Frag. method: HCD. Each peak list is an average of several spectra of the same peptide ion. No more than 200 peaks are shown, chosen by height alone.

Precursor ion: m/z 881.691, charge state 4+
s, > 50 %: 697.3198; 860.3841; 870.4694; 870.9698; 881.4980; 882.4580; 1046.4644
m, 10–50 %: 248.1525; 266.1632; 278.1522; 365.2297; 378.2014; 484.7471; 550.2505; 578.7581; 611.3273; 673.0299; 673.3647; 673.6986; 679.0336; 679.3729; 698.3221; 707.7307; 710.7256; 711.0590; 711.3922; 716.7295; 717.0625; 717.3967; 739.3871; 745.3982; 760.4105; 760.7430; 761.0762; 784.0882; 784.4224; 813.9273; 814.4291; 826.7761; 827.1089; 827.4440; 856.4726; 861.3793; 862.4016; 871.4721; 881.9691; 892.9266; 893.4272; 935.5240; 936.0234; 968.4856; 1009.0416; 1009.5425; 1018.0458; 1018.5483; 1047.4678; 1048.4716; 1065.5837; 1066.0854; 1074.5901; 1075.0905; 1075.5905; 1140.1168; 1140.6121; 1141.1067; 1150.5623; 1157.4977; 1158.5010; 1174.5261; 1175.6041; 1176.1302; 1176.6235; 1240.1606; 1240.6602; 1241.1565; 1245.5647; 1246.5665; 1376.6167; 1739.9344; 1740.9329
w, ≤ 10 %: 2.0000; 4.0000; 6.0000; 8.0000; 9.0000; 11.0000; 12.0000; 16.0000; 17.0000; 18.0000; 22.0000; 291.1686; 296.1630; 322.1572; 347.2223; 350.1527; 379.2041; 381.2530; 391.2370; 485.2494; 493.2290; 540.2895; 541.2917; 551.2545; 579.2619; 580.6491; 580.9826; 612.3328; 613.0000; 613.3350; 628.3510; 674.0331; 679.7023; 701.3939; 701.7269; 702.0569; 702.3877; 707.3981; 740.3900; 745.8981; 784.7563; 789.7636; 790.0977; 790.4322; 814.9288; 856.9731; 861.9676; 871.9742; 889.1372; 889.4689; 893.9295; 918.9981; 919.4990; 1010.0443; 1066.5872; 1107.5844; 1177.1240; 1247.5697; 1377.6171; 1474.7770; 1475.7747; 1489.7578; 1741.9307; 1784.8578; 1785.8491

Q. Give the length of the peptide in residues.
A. Length: 33 residues.

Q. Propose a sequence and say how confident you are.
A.
- HKVGTATTGDIATVHHLPPTLMAQWYFGDSGSK (99%)

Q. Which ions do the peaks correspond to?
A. b2-18 = 248.1525; b2 = 266.1632; internal-PPT-18 = 278.1522; y3 = 291.1686; internal-PPT = 296.1630; internal-WY-28 = 322.1572; b3-18 = 347.2223; internal-WY = 350.1527; b3 = 365.2297; y4 = 378.2014; y4 isotope = 379.2041; b10^2+ = 484.7471; b10^2+ isotope = 485.2494; y5 = 493.2290; internal-PPTLM = 540.2895; y6 = 550.2505; y6 isotope = 551.2545; y10-18^2+ = 578.7581; y10-18^2+ isotope = 579.2619; b17^3+ = 580.6491; b17^3+ isotope = 580.9826; internal-PPTLMA = 611.3273; internal-PPTLMA isotope = 612.3328; b18^3+ = 613.0000; b18^3+ isotope = 613.3350; b20^3+ = 679.0336; b20^3+ isotope = 679.3729; b20^3+ 2nd isotope = 679.7023; y7 = 697.3198; y7 isotope = 698.3221; b21^3+ = 716.7295; b21^3+ isotope = 717.0625; b21^3+ 2nd isotope = 717.3967; b15^2+ = 745.3982; b15^2+ isotope = 745.8981; b22^3+ = 760.4105; b22^3+ isotope = 760.7430; b22^3+ 2nd isotope = 761.0762; b23^3+ = 784.0882; b23^3+ isotope = 784.4224; b23^3+ 2nd isotope = 784.7563; b16^2+ = 813.9273; b16^2+ isotope = 814.4291; b16^2+ 2nd isotope = 814.9288; b24^3+ = 826.7761; b24^3+ isotope = 827.1089; b24^3+ 2nd isotope = 827.4440; y8 = 860.3841; y8 isotope = 861.3793; b17^2+ = 870.4694; b17^2+ isotope = 870.9698; b17^2+ 2nd isotope = 871.4721; b17^2+ 3rd isotope = 871.9742; y16^2+ = 892.9266; y16^2+ isotope = 893.4272; y16^2+ 2nd isotope = 893.9295; b18^2+ = 918.9981; b18^2+ isotope = 919.4990; b10 = 968.4856; b20-18^2+ = 1009.0416; b20-18^2+ isotope = 1009.5425; b20-18^2+ 2nd isotope = 1010.0443; b20^2+ = 1018.0458; b20^2+ isotope = 1018.5483; y9 = 1046.4644; y9 isotope = 1047.4678; y9 2nd isotope = 1048.4716; b21-18^2+ = 1065.5837; b21-18^2+ isotope = 1066.0854; b21-18^2+ 2nd isotope = 1066.5872; b21^2+ = 1074.5901; b21^2+ isotope = 1075.0905; b21^2+ 2nd isotope = 1075.5905; b22^2+ = 1140.1168; b22^2+ isotope = 1140.6121; b22^2+ 2nd isotope = 1141.1067; y10-17 = 1157.4977; y10-17 isotope = 1158.5010; y10 = 1174.5261; y11 = 1245.5647; y11 isotope = 1246.5665; y11 2nd isotope = 1247.5697; y12 = 1376.6167; y12 isotope = 1377.6171; b17 = 1739.9344; b17 isotope = 1740.9329; b17 2nd isotope = 1741.9307; y16 = 1784.8578; y16 isotope = 1785.8491

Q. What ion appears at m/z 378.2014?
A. Peak m/z 378.2014 -> y4: the last 4 residues (SGSK), charge 1+.

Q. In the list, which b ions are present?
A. b2, b3, b10, b15, b16, b17, b18, b20, b21, b22, b23 and b24.

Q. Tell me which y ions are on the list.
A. y3, y4, y5, y6, y7, y8, y9, y10, y11, y12 and y16.